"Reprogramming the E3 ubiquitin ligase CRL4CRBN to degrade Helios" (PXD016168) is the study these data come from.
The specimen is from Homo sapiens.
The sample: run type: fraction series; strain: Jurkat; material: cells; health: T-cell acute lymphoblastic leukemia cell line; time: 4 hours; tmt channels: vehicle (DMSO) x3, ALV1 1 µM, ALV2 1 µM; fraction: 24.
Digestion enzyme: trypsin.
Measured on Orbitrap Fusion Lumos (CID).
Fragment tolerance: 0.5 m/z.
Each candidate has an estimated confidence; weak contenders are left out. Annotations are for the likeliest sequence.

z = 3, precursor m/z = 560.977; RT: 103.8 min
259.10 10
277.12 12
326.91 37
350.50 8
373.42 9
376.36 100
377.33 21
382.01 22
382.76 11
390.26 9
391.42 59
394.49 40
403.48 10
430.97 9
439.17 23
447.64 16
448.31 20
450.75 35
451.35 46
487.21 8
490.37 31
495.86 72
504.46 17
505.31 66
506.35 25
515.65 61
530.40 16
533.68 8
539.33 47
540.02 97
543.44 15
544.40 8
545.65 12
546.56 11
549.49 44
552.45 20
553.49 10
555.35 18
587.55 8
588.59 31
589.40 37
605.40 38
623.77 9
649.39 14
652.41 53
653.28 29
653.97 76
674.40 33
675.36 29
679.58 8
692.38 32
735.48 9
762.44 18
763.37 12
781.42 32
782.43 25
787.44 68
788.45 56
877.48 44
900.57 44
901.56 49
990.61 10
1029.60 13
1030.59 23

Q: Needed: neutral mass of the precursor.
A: Take the m/z, subtract 1.00728, multiply what remains by 3, and you get 1679.909 Da.

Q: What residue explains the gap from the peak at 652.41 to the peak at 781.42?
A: The distance between the peaks is 129.01, which fits the residue mass of glutamate (E), 129.04.

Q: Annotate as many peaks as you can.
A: y1 = 376.36; y2 = 505.31; y3 = 652.41; y3²⁺ = 326.91; y4 = 781.42; y4²⁺ = 391.42; y5²⁺ = 447.64; y6²⁺ = 504.46; b4 = 674.40; b5 = 787.44; b5²⁺ = 394.49; b6 = 900.57; b6²⁺ = 450.75; b7 = 1029.60; b7²⁺ = 515.65; y6-NH3 = 990.61; p-H2O³⁺ = 555.35; y1 iso1 = 377.33; y2 iso1 = 506.35; y3 iso1 = 653.28

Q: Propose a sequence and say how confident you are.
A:
1. (tmt)-SEVELLEM(ox)EK(tmt) (confidence 99%)

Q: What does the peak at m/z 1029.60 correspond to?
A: m/z 1029.60 = b7; the first 7 residues (SEVELLE), charge 1+.